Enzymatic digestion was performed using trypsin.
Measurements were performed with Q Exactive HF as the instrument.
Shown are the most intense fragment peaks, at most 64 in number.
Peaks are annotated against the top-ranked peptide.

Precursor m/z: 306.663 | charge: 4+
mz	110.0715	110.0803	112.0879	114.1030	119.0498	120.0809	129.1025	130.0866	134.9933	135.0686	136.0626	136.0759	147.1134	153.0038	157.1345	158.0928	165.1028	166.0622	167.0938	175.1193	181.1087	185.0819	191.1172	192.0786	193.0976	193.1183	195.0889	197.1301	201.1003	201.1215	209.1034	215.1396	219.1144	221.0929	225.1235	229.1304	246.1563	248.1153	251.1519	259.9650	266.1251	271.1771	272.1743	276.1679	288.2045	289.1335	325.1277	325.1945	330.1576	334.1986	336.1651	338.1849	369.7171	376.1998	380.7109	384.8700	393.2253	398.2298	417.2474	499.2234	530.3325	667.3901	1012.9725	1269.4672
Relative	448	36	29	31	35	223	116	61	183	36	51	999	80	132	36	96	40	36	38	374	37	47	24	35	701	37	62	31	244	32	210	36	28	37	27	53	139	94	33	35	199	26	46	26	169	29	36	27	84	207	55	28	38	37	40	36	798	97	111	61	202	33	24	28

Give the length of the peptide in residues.
Its length is 11 residues.

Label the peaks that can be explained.
175.1193 -> y1 +R | 288.2045 -> y2 +L | 417.2474 -> y3 +E | 530.3325 -> y4 +L | 667.3901 -> y5 +H | 334.1986 -> y5++ | 369.7171 -> y6++ +A | 398.2298 -> y7++ +G | 384.8700 -> y10+++ +HGY | 209.1034 -> b2 +AH | 266.1251 -> b3 +G | 158.0928 -> y1-NH3 | 271.1771 -> y2-NH3 | 325.1945 -> y5-H2O++ | 248.1153 -> b3-H2O | 181.1087 -> a2 | 167.0938 -> HG-CO internal | 193.0976 -> GY-CO internal | 195.0889 -> HG internal | 221.0929 -> GY internal | 251.1519 -> HL internal | 110.0715 -> imm(H) | 112.0879 -> imm(R-NH3) | 136.0759 -> imm(Y)

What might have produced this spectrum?
1. AHGYGAHLELR	confident

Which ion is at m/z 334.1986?
The ion observed at m/z 334.1986 is y5++. It represents the last 5 residues (HLELR), charge 2+.

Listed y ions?
y1, y2, y3, y4, y5, y6, y7 and y10.

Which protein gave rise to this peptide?
Cartilage intermediate layer protein 2 (CILP2, Q8IUL8), residues 337 to 347.